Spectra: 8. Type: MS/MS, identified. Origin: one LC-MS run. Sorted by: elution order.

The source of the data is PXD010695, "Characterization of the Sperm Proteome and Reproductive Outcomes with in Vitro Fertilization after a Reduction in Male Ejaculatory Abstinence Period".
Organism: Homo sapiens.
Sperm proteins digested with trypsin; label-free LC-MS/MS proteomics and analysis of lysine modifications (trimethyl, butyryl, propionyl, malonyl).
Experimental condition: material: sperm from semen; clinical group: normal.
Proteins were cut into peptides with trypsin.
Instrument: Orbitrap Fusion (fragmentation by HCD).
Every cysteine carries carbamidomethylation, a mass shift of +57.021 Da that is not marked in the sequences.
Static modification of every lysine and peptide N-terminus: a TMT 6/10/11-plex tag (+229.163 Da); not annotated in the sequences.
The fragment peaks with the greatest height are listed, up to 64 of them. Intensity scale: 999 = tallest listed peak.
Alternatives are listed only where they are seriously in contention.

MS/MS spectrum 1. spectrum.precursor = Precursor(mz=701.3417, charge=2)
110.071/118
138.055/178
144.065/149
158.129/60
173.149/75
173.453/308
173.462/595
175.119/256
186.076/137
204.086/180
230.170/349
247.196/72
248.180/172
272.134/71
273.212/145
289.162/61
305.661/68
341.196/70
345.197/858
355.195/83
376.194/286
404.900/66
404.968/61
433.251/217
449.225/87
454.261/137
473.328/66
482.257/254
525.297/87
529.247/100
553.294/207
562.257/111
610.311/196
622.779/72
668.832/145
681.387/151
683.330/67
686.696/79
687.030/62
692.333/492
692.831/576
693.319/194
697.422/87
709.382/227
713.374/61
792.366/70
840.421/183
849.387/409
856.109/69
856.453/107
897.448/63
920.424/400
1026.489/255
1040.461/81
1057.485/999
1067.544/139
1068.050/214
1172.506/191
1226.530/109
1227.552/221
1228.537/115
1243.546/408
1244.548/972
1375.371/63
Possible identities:
1) DHAGVMGESNR (confidence 0.99)
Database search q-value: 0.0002
From protein: Rap1 GTPase-GDP dissociation stimulator 1 (RAP1GDS1, P52306)
Annotation:
110.071/118 (immonium H)
138.055/178 (unknown)
144.065/149 (unknown)
158.129/60 (unknown)
173.149/75 (unknown)
173.453/308 (unknown)
173.462/595 (unknown)
175.119/256 (y1)
186.076/137 (unknown)
204.086/180 (unknown)
230.170/349 (whole tag)
247.196/72 (unknown)
248.180/172 (unknown)
272.134/71 (y2-17)
273.212/145 (unknown)
289.162/61 (y2)
305.661/68 (unknown)
341.196/70 (unknown)
345.197/858 (b1)
355.195/83 (b5^2+)
376.194/286 (y3)
404.900/66 (unknown)
404.968/61 (unknown)
433.251/217 (unknown)
449.225/87 (b7^2+)
454.261/137 (a2)
473.328/66 (unknown)
482.257/254 (b2)
525.297/87 (a3)
529.247/100 (y10^2+)
553.294/207 (b3)
562.257/111 (y5)
610.311/196 (b4)
622.779/72 (unknown)
668.832/145 (unknown)
681.387/151 (a5)
683.330/67 (unknown)
686.696/79 (unknown)
687.030/62 (unknown)
692.333/492 (prec-18^2+)
692.831/576 (prec-17^2+)
693.319/194 (unknown)
697.422/87 (unknown)
709.382/227 (b5)
713.374/61 (unknown)
792.366/70 (y7)
840.421/183 (b6)
849.387/409 (y8)
856.109/69 (unknown)
856.453/107 (unknown)
897.448/63 (b7)
920.424/400 (y9)
1026.489/255 (b8)
1040.461/81 (y10-17)
1057.485/999 (y10)
1067.544/139 (unknown)
1068.050/214 (unknown)
1172.506/191 (unknown)
1226.530/109 (unknown)
1227.552/221 (b10)
1228.537/115 (unknown)
1243.546/408 (unknown)
1244.548/972 (unknown)
1375.371/63 (unknown)

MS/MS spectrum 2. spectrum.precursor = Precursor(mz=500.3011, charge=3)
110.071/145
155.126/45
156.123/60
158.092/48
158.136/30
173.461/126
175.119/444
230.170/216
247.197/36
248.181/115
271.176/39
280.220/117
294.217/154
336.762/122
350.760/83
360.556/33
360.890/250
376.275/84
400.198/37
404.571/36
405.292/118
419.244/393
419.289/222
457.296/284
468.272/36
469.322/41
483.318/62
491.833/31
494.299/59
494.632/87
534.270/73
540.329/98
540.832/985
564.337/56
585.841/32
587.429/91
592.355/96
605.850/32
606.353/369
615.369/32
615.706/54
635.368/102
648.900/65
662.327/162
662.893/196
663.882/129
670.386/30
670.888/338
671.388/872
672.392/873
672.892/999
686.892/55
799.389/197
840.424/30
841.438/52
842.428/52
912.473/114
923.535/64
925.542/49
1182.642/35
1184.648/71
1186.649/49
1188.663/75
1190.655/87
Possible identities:
1) KIHQDMIR (confidence 0.99)
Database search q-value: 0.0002
From protein: Proteasome activator complex subunit 4 (PSME4, Q14997)
Annotation:
110.071/145 (immonium H)
155.126/45 (unknown)
156.123/60 (unknown)
158.092/48 (y1-17)
158.136/30 (unknown)
173.461/126 (unknown)
175.119/444 (y1)
230.170/216 (whole tag)
247.197/36 (unknown)
248.181/115 (unknown)
271.176/39 (y2-17)
280.220/117 (unknown)
294.217/154 (b1^2+)
336.762/122 (unknown)
350.760/83 (b2^2+)
360.556/33 (unknown)
360.890/250 (unknown)
376.275/84 (unknown)
400.198/37 (y6^2+)
404.571/36 (unknown)
405.292/118 (unknown)
419.244/393 (y3)
419.289/222 (b3^2+)
457.296/284 (unknown)
468.272/36 (unknown)
469.322/41 (unknown)
483.318/62 (b4^2+)
491.833/31 (unknown)
494.299/59 (prec-18^3+)
494.632/87 (prec-17^3+)
534.270/73 (y4)
540.329/98 (unknown)
540.832/985 (b5^2+)
564.337/56 (unknown)
585.841/32 (unknown)
587.429/91 (b1)
592.355/96 (unknown)
605.850/32 (unknown)
606.353/369 (b6^2+)
615.369/32 (unknown)
615.706/54 (unknown)
635.368/102 (unknown)
648.900/65 (unknown)
662.327/162 (y5)
662.893/196 (b7^2+)
663.882/129 (unknown)
670.386/30 (unknown)
670.888/338 (unknown)
671.388/872 (unknown)
672.392/873 (unknown)
672.892/999 (unknown)
686.892/55 (unknown)
799.389/197 (y6)
840.424/30 (unknown)
841.438/52 (unknown)
842.428/52 (unknown)
912.473/114 (y7)
923.535/64 (unknown)
925.542/49 (unknown)
1182.642/35 (unknown)
1184.648/71 (unknown)
1186.649/49 (unknown)
1188.663/75 (unknown)
1190.655/87 (unknown)

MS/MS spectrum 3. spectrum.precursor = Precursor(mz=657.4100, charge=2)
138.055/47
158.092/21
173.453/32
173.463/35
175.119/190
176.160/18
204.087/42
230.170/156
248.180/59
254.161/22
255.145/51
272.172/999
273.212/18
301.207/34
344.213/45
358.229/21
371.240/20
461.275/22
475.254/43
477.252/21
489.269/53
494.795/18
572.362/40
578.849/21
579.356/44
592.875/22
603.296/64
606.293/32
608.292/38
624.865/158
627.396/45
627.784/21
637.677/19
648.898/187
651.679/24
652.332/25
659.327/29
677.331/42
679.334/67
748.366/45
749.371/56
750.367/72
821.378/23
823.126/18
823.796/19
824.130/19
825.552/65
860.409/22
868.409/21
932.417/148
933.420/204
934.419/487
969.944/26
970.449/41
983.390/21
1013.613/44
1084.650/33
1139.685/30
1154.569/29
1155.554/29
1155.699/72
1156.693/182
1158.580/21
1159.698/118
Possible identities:
1) AGMPKPVR (confidence 0.95)
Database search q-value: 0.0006
From protein: Actin-related protein 10 (ACTR10, Q9NZ32)
Annotation:
138.055/47 (unknown)
158.092/21 (y1-17)
173.453/32 (unknown)
173.463/35 (unknown)
175.119/190 (y1)
176.160/18 (unknown)
204.087/42 (unknown)
230.170/156 (whole tag)
248.180/59 (unknown)
254.161/22 (unknown)
255.145/51 (unknown)
272.172/999 (unknown)
273.212/18 (a1)
301.207/34 (b1)
344.213/45 (unknown)
358.229/21 (b2)
371.240/20 (y3)
461.275/22 (a3)
475.254/43 (unknown)
477.252/21 (unknown)
489.269/53 (b3)
494.795/18 (unknown)
572.362/40 (unknown)
578.849/21 (unknown)
579.356/44 (unknown)
592.875/22 (unknown)
603.296/64 (unknown)
606.293/32 (unknown)
608.292/38 (unknown)
624.865/158 (unknown)
627.396/45 (unknown)
627.784/21 (unknown)
637.677/19 (unknown)
648.898/187 (prec-17^2+)
651.679/24 (unknown)
652.332/25 (unknown)
659.327/29 (unknown)
677.331/42 (unknown)
679.334/67 (unknown)
748.366/45 (unknown)
749.371/56 (unknown)
750.367/72 (unknown)
821.378/23 (unknown)
823.126/18 (unknown)
823.796/19 (unknown)
824.130/19 (unknown)
825.552/65 (y5)
860.409/22 (unknown)
868.409/21 (unknown)
932.417/148 (unknown)
933.420/204 (unknown)
934.419/487 (unknown)
969.944/26 (unknown)
970.449/41 (unknown)
983.390/21 (unknown)
1013.613/44 (y7)
1084.650/33 (unknown)
1139.685/30 (unknown)
1154.569/29 (unknown)
1155.554/29 (unknown)
1155.699/72 (unknown)
1156.693/182 (unknown)
1158.580/21 (unknown)
1159.698/118 (unknown)

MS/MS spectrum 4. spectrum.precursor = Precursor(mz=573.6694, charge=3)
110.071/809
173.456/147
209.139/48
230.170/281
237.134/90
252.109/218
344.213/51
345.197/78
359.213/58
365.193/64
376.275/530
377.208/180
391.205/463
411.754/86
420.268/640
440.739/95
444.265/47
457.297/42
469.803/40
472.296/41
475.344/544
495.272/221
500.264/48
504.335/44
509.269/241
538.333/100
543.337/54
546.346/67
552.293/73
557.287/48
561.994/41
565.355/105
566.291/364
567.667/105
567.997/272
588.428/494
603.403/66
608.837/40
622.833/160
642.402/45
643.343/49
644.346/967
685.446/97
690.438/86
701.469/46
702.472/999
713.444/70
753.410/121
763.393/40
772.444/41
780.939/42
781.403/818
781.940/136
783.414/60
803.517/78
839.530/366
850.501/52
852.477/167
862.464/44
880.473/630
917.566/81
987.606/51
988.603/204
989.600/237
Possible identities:
1) ELGDHVHNLVK (confidence 0.99)
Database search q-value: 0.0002
From protein: Ferritin, mitochondrial (FTMT, Q8N4E7)
Annotation:
110.071/809 (immonium H)
173.456/147 (unknown)
209.139/48 (internal-HV-28)
230.170/281 (whole tag)
237.134/90 (internal-HV)
252.109/218 (internal-HN)
344.213/51 (unknown)
345.197/78 (unknown)
359.213/58 (b1)
365.193/64 (internal-HNL)
376.275/530 (y1)
377.208/180 (unknown)
391.205/463 (b5^2+)
411.754/86 (y5-17^2+)
420.268/640 (y5^2+)
440.739/95 (b6^2+)
444.265/47 (unknown)
457.297/42 (unknown)
469.803/40 (y6^2+)
472.296/41 (b2)
475.344/544 (y2)
495.272/221 (unknown)
500.264/48 (b7-18^2+)
504.335/44 (unknown)
509.269/241 (b7^2+)
538.333/100 (y7^2+)
543.337/54 (unknown)
546.346/67 (unknown)
552.293/73 (unknown)
557.287/48 (b8-18^2+)
561.994/41 (unknown)
565.355/105 (unknown)
566.291/364 (b8^2+)
567.667/105 (prec-18^3+)
567.997/272 (prec-17^3+)
588.428/494 (y3)
603.403/66 (unknown)
608.837/40 (unknown)
622.833/160 (b9^2+)
642.402/45 (unknown)
643.343/49 (unknown)
644.346/967 (b4)
685.446/97 (y4-17)
690.438/86 (unknown)
701.469/46 (unknown)
702.472/999 (y4)
713.444/70 (unknown)
753.410/121 (a5)
763.393/40 (b5-18)
772.444/41 (unknown)
780.939/42 (unknown)
781.403/818 (b5)
781.940/136 (unknown)
783.414/60 (unknown)
803.517/78 (unknown)
839.530/366 (y5)
850.501/52 (unknown)
852.477/167 (a6)
862.464/44 (b6-18)
880.473/630 (b6)
917.566/81 (unknown)
987.606/51 (unknown)
988.603/204 (unknown)
989.600/237 (unknown)

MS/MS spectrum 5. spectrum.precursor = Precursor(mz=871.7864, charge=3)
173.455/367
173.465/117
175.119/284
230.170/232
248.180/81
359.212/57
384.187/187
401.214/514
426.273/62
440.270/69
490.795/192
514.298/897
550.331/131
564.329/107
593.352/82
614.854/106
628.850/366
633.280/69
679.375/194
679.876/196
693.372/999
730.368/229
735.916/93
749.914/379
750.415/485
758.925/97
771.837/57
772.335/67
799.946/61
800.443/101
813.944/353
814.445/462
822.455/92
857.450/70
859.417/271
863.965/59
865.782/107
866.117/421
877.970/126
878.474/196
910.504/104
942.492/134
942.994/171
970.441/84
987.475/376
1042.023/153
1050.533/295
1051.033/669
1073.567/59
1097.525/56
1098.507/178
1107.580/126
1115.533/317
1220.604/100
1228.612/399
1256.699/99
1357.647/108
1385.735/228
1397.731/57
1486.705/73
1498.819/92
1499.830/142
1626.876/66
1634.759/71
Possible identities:
1) EKYTFEEIQQETDIPER (confidence 0.99)
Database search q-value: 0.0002
From protein: Cullin-3 (CUL3, Q13618)
Annotation:
173.455/367 (unknown)
173.465/117 (unknown)
175.119/284 (y1)
230.170/232 (whole tag)
248.180/81 (unknown)
359.212/57 (b1)
384.187/187 (y3-17)
401.214/514 (y3)
426.273/62 (unknown)
440.270/69 (b3^2+)
490.795/192 (b4^2+)
514.298/897 (y4)
550.331/131 (unknown)
564.329/107 (b5^2+)
593.352/82 (unknown)
614.854/106 (unknown)
628.850/366 (b6^2+)
633.280/69 (unknown)
679.375/194 (unknown)
679.876/196 (unknown)
693.372/999 (b7^2+)
730.368/229 (y6)
735.916/93 (unknown)
749.914/379 (b8^2+)
750.415/485 (b8^2+ isotope)
758.925/97 (unknown)
771.837/57 (unknown)
772.335/67 (unknown)
799.946/61 (unknown)
800.443/101 (unknown)
813.944/353 (b9^2+)
814.445/462 (b9^2+ isotope)
822.455/92 (unknown)
857.450/70 (unknown)
859.417/271 (y7)
863.965/59 (unknown)
865.782/107 (prec-18^3+)
866.117/421 (prec-17^3+)
877.970/126 (b10^2+)
878.474/196 (b10^2+ isotope)
910.504/104 (unknown)
942.492/134 (b11^2+)
942.994/171 (b11^2+ isotope)
970.441/84 (y8-17)
987.475/376 (y8)
1042.023/153 (b13-17^2+)
1050.533/295 (b13^2+)
1051.033/669 (b13^2+ isotope)
1073.567/59 (unknown)
1097.525/56 (y9-18)
1098.507/178 (y9-17)
1107.580/126 (unknown)
1115.533/317 (y9)
1220.604/100 (unknown)
1228.612/399 (y10)
1256.699/99 (b6)
1357.647/108 (y11)
1385.735/228 (b7)
1397.731/57 (unknown)
1486.705/73 (y12)
1498.819/92 (b8)
1499.830/142 (b8 isotope)
1626.876/66 (b9)
1634.759/71 (unknown)

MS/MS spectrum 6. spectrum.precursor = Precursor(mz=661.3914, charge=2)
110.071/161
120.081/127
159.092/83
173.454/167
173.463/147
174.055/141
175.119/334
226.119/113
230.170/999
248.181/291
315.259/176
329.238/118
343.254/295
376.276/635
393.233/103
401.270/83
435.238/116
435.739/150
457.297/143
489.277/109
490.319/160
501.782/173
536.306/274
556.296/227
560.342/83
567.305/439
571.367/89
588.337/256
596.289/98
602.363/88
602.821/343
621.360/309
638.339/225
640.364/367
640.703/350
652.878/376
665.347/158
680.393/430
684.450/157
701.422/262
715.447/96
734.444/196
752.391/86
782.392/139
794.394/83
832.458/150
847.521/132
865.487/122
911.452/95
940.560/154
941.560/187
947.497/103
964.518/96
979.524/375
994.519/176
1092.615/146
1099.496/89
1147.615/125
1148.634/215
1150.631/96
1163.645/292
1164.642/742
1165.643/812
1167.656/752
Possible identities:
1) LNMLMNK (confidence 0.99)
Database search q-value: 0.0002
From protein: Coiled-coil domain-containing protein 40 (CCDC40, Q4G0X9)
Annotation:
110.071/161 (unknown)
120.081/127 (unknown)
159.092/83 (unknown)
173.454/167 (unknown)
173.463/147 (unknown)
174.055/141 (unknown)
175.119/334 (unknown)
226.119/113 (unknown)
230.170/999 (whole tag)
248.181/291 (unknown)
315.259/176 (a1)
329.238/118 (unknown)
343.254/295 (b1)
376.276/635 (y1)
393.233/103 (unknown)
401.270/83 (unknown)
435.238/116 (unknown)
435.739/150 (unknown)
457.297/143 (b2)
489.277/109 (unknown)
490.319/160 (y2)
501.782/173 (unknown)
536.306/274 (unknown)
556.296/227 (unknown)
560.342/83 (a3)
567.305/439 (unknown)
571.367/89 (unknown)
588.337/256 (b3)
596.289/98 (unknown)
602.363/88 (unknown)
602.821/343 (unknown)
621.360/309 (y3)
638.339/225 (unknown)
640.364/367 (unknown)
640.703/350 (unknown)
652.878/376 (prec-17^2+)
665.347/158 (unknown)
680.393/430 (unknown)
684.450/157 (unknown)
701.422/262 (b4)
715.447/96 (unknown)
734.444/196 (y4)
752.391/86 (unknown)
782.392/139 (unknown)
794.394/83 (unknown)
832.458/150 (b5)
847.521/132 (unknown)
865.487/122 (y5)
911.452/95 (unknown)
940.560/154 (unknown)
941.560/187 (unknown)
947.497/103 (unknown)
964.518/96 (unknown)
979.524/375 (y6)
994.519/176 (unknown)
1092.615/146 (unknown)
1099.496/89 (unknown)
1147.615/125 (unknown)
1148.634/215 (unknown)
1150.631/96 (unknown)
1163.645/292 (unknown)
1164.642/742 (unknown)
1165.643/812 (unknown)
1167.656/752 (unknown)

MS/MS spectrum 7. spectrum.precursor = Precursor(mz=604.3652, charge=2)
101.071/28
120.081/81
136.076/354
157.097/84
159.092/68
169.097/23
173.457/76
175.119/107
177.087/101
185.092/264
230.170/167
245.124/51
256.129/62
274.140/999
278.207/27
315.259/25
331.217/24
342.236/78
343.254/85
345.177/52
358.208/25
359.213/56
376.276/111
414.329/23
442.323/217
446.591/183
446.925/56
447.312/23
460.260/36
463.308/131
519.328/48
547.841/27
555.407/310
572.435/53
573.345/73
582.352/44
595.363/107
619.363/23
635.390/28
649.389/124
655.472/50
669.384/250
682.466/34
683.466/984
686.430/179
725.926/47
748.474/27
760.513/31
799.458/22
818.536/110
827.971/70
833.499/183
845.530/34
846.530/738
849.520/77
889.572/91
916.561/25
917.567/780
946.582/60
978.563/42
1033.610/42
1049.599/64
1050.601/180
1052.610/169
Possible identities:
1) ETLLFLSR (confidence 0.90)
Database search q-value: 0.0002
From protein: Coiled-coil domain-containing protein 81 (CCDC81, Q6ZN84)
Annotation:
101.071/28 (unknown)
120.081/81 (immonium F)
136.076/354 (unknown)
157.097/84 (unknown)
159.092/68 (unknown)
169.097/23 (unknown)
173.457/76 (unknown)
175.119/107 (y1)
177.087/101 (unknown)
185.092/264 (unknown)
230.170/167 (whole tag)
245.124/51 (y2-17)
256.129/62 (unknown)
274.140/999 (unknown)
278.207/27 (unknown)
315.259/25 (unknown)
331.217/24 (a1)
342.236/78 (unknown)
343.254/85 (unknown)
345.177/52 (unknown)
358.208/25 (y3-17)
359.213/56 (b1)
376.276/111 (unknown)
414.329/23 (unknown)
442.323/217 (unknown)
446.591/183 (unknown)
446.925/56 (unknown)
447.312/23 (unknown)
460.260/36 (b2)
463.308/131 (unknown)
519.328/48 (unknown)
547.841/27 (unknown)
555.407/310 (unknown)
572.435/53 (unknown)
573.345/73 (b3)
582.352/44 (unknown)
595.363/107 (prec-18^2+)
619.363/23 (unknown)
635.390/28 (y5)
649.389/124 (unknown)
655.472/50 (unknown)
669.384/250 (unknown)
682.466/34 (unknown)
683.466/984 (unknown)
686.430/179 (b4)
725.926/47 (unknown)
748.474/27 (y6)
760.513/31 (unknown)
799.458/22 (unknown)
818.536/110 (unknown)
827.971/70 (unknown)
833.499/183 (b5)
845.530/34 (unknown)
846.530/738 (unknown)
849.520/77 (y7)
889.572/91 (unknown)
916.561/25 (unknown)
917.567/780 (unknown)
946.582/60 (b6)
978.563/42 (unknown)
1033.610/42 (b7)
1049.599/64 (unknown)
1050.601/180 (unknown)
1052.610/169 (unknown)

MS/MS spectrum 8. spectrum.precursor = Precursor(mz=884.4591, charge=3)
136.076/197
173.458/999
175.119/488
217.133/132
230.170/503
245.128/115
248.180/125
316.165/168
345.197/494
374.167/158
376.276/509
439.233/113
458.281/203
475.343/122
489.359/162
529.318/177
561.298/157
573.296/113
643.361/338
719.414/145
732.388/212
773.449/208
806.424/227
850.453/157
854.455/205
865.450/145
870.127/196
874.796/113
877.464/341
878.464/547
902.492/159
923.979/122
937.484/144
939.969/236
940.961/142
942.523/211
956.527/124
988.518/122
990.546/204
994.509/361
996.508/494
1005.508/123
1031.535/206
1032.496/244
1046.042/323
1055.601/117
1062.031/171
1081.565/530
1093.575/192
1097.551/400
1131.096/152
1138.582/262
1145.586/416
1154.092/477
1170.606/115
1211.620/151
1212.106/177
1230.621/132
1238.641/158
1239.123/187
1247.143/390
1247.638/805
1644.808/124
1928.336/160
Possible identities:
1) DIANYALSCNLREELVAVSER (confidence 0.99)
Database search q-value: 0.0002
From protein: Cilia- and flagella-associated protein 43 (CFAP43, Q8NDM7)
Annotation:
136.076/197 (immonium Y)
173.458/999 (unknown)
175.119/488 (y1)
217.133/132 (unknown)
230.170/503 (whole tag)
245.128/115 (unknown)
248.180/125 (unknown)
316.165/168 (unknown)
345.197/494 (b1)
374.167/158 (y3-17)
376.276/509 (unknown)
439.233/113 (unknown)
458.281/203 (b2)
475.343/122 (unknown)
489.359/162 (unknown)
529.318/177 (b3)
561.298/157 (y5)
573.296/113 (unknown)
643.361/338 (b4)
719.414/145 (unknown)
732.388/212 (unknown)
773.449/208 (y7)
806.424/227 (b5)
850.453/157 (unknown)
854.455/205 (unknown)
865.450/145 (unknown)
870.127/196 (unknown)
874.796/113 (unknown)
877.464/341 (b6)
878.464/547 (prec-18^3+)
902.492/159 (y8)
923.979/122 (unknown)
937.484/144 (unknown)
939.969/236 (b14^2+)
940.961/142 (unknown)
942.523/211 (unknown)
956.527/124 (unknown)
988.518/122 (unknown)
990.546/204 (b7)
994.509/361 (unknown)
996.508/494 (b15^2+)
1005.508/123 (unknown)
1031.535/206 (y9)
1032.496/244 (unknown)
1046.042/323 (b16^2+)
1055.601/117 (unknown)
1062.031/171 (y18^2+)
1081.565/530 (b17^2+)
1093.575/192 (unknown)
1097.551/400 (y19^2+)
1131.096/152 (b18^2+)
1138.582/262 (unknown)
1145.586/416 (y20-17^2+)
1154.092/477 (y20^2+)
1170.606/115 (y10-17)
1211.620/151 (unknown)
1212.106/177 (unknown)
1230.621/132 (b20-17^2+)
1238.641/158 (unknown)
1239.123/187 (b20^2+)
1247.143/390 (unknown)
1247.638/805 (unknown)
1644.808/124 (y14-17)
1928.336/160 (unknown)